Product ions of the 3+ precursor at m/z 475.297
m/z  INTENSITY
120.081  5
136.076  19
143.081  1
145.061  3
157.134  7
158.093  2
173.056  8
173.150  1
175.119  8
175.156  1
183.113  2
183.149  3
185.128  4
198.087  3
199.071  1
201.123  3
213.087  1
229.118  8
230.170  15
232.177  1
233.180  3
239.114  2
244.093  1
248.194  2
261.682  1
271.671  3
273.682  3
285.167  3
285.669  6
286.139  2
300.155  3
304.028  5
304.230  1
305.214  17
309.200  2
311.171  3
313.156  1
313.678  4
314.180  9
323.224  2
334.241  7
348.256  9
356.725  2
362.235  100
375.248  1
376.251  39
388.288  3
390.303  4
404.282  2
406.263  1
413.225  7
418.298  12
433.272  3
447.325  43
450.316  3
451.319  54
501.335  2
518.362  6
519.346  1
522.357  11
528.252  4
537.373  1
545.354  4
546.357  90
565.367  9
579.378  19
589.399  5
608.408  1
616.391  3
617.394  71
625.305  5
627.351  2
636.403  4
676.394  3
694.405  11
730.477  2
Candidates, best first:
1. (+304.21)-AVAALDGAK(+304.21) - firm, 99%
Modifications: a TMTpro tag on the N-terminus and a TMTpro tag on K9 | Elemental formula: C51[13C]14H112N12[15N]4O18 | Protein: Cystathionine gamma-lyase (Cth, P18757) | Species: Rattus norvegicus
Explained peaks: 143.081: int. AA | 145.061: int. DG-CO | 157.134: int. AL-CO | 173.056: int. DG | 185.128: int. AL | 201.123: int. LD-CO | 229.118: int. LD | 244.093: int. DGA | 261.682: y2²⁺ | 286.139: int. LDG | 300.155: int. ALD | 305.214: intact tag | 348.256: a1 | 376.251: b1 | 447.325: a2 | 451.319: y1 | 518.362: a3 | 522.357: y2 | 546.357: b3 | 579.378: y3 | 589.399: a4 | 617.394: b4 | 676.394: y4-H2O | 694.405: y4 | 730.477: b5
Another precursor seems to contribute: (+304.21)-LFAYPDTHR (3+, m/z 475.26): 175.119: y1 | 413.225: y3 | 528.252: y4 | 565.367: b2 | 625.305: y5 | 636.403: b3

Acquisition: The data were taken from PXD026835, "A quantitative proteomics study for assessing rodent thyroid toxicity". The sample is from Rattus norvegicus. Sample conditions: strain: Wistar (RjHan:WI), male; material: liver; fraction: 2. Proteolytic enzyme: trypsin. MS2 spectra: HCD, acquired on Q Exactive HF.